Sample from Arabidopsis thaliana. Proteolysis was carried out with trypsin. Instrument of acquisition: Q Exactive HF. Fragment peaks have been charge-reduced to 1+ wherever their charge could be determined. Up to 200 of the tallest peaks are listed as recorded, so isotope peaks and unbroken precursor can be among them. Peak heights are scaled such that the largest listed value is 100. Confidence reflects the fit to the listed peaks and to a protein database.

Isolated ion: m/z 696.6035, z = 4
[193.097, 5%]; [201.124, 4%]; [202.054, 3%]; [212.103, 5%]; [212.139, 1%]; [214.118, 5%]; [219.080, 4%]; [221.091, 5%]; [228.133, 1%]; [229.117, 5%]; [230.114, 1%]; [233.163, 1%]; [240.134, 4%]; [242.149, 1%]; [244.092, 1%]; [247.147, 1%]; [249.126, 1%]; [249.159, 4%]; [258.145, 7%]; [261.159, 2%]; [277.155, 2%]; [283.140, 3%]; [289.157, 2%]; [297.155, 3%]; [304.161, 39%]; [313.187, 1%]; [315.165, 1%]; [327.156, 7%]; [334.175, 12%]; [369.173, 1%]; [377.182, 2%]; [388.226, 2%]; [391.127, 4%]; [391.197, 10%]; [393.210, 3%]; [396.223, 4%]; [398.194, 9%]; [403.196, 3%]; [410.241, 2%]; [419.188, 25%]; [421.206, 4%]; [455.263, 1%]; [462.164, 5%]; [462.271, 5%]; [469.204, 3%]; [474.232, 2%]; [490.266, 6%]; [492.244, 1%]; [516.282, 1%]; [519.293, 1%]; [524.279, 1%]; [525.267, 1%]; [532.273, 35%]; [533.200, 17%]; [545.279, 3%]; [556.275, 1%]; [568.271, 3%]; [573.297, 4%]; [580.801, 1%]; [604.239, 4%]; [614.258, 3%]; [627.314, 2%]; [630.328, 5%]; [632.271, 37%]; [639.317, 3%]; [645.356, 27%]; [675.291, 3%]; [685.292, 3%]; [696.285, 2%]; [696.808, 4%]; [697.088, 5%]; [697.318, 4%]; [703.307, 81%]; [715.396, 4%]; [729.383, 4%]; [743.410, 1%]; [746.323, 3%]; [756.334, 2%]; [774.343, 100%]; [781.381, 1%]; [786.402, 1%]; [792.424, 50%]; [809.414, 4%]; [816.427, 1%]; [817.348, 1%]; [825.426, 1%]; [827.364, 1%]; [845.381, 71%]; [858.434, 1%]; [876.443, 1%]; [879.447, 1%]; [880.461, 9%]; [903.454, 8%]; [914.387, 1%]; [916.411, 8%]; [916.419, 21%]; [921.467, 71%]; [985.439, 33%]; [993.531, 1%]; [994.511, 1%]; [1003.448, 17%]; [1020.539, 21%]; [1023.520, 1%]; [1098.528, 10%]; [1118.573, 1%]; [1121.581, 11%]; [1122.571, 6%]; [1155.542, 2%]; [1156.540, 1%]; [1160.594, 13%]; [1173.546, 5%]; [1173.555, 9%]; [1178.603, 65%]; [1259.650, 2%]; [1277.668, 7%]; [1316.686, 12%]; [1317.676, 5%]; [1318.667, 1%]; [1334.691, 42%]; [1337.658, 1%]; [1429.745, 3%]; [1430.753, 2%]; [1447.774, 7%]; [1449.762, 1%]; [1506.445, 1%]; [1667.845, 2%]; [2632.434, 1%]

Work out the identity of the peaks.
internal GY-CO at 193.097; internal SI at 201.124; b3-CH4SO at 212.103; internal AAA at 214.118; b2 at 219.080; internal GY at 221.091; internal VE at 229.117; internal AAS at 230.114; internal FL-CO at 233.163; internal SIG-H2O at 240.134; internal AAV at 242.149; internal GDA at 244.092; internal YI-CO at 249.159; internal SIG at 258.145; internal FL at 261.159; internal YI at 277.155; y2 at 304.161; internal AAVA at 313.187; internal GVGT at 315.165; internal IGY at 334.175; b4 at 391.127; internal GYIG at 391.197; y3 at 419.188; internal SIGY at 421.206; b5 at 462.164; b6-CH4SO at 469.204; y4 at 532.273; b6 at 533.200; b7-CH4SO at 568.271; y10-H2O 2+ at 580.801; b7-H2O at 614.258; y11-H2O 2+ at 630.328; b7 at 632.271; y5 at 645.356; b8-H2O at 685.292; b8 at 703.307; b9-H2O at 756.334; b9 at 774.343; b10-CH4SO at 781.381; y6 at 792.424; y15-H2O 2+ at 825.426; b10-H2O at 827.364; b10 at 845.381; y7-H2O at 903.454; b11 at 916.419; y7 at 921.467; b12-H2O at 985.439; b12 at 1003.448; y8 at 1020.539; b13-H2O at 1098.528; y9 at 1121.581; b14-H2O at 1155.542; b14-H2O M+1 at 1156.540; y10-H2O at 1160.594; b14 at 1173.555; y10 at 1178.603; y11-H2O at 1259.650; y11 at 1277.668; y12-H2O at 1316.686; y12 at 1334.691; y13 at 1447.774

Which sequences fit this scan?
1. AM[+15.9949]GDAAVAAAASIGYIGVGTVEFLLDER - 99%